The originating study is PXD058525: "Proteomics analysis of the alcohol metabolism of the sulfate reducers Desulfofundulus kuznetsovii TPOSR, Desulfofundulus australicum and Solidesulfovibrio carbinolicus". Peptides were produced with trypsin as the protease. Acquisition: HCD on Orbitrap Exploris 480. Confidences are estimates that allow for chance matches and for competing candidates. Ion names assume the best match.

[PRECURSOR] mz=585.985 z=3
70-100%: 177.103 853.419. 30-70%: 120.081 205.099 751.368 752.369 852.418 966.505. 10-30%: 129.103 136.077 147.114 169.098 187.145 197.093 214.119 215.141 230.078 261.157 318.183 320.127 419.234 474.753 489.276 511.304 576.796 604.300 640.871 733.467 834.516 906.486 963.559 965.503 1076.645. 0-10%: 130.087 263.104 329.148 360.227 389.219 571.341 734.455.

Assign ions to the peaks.
120.081 = immonium F | 129.103 = y1-H2O | 130.087 = y1-NH3 | 136.077 = immonium Y | 147.114 = y1 | 197.093 = b2-NH3 | 214.119 = b2 | 320.127 = internal DFG | 329.148 = b3 | 389.219 = internal PYK | 640.871 = y11²⁺ | 733.467 = y6 | 834.516 = y7 | 963.559 = y8 | 1076.645 = y9

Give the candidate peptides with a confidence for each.
VNDFGFIETPYKVVK (0.99)
Probably co-isolated: GFLTFDEVNK/2 at m/z 585.30, with 205.099 = b2 | 261.157 = y2 | 318.183 = b3 | 360.227 = y3 | 419.234 = b4 | 604.300 = y5 | 751.368 = y6 | 852.418 = y7 | 965.503 = y8